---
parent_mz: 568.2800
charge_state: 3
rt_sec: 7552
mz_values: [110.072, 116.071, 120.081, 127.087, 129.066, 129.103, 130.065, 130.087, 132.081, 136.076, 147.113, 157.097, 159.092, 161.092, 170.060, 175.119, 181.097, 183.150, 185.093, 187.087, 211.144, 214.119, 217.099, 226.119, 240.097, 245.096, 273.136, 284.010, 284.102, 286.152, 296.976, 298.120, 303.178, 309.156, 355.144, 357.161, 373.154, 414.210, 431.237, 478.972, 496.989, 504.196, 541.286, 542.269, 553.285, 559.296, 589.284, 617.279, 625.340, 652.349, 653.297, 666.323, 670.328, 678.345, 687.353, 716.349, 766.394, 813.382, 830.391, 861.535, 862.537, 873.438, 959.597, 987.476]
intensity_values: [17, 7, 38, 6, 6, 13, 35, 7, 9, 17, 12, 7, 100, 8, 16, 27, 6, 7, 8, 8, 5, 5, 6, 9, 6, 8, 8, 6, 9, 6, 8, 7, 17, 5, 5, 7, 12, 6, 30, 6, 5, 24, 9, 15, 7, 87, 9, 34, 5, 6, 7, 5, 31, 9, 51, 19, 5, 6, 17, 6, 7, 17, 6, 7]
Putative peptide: M[Oxidation]PQMIVNWQQQQR 99%
Modifications: oxidation on M1
Molecular formula: C72H115N23O21S2
Backbone bonds with an ion: 11 of 12
From protein: Large ribosomal subunit protein mL64 (GADD45GIP1, Q8TAE8)
Location: 128-140
Protein's organism: Homo sapiens
Precursor neutral mass: 1701.818 Da
Marked peaks: 175.12 [y(1)] | 303.18 [y(2)] | 431.24 [y(3)] | 559.30 [y(4)] | 687.35 [y(5)] | 873.44 [y(6)] | 987.48 [y(7)] | 245.10 [b(2)] | 373.15 [b(3)] | 504.20 [b(4)] | 617.28 [b(5)] | 716.35 [b(6)] | 830.39 [b(7)] | 286.15 [y(2)-NH3] | 414.21 [y(3)-NH3] | 541.29 [y(4)-H2O] | 542.27 [y(4)-NH3] | 670.33 [y(5)-NH3] | 181.10 [b(2)-CH4SO] | 309.16 [b(3)-CH4SO] | 355.14 [b(3)-H2O] | 553.29 [b(5)-CH4SO] | 652.35 [b(6)-CH4SO] | 766.39 [b(7)-CH4SO] | 217.10 [a(2)] | 589.28 [a(5)] | 214.12 [int. VN] | 226.12 [int. PQ] | 357.16 [int. PQM] | 159.09 [immonium W]

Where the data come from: Organism of origin: Homo sapiens. Protease: trypsin. MS2 fragmentation method: HCD.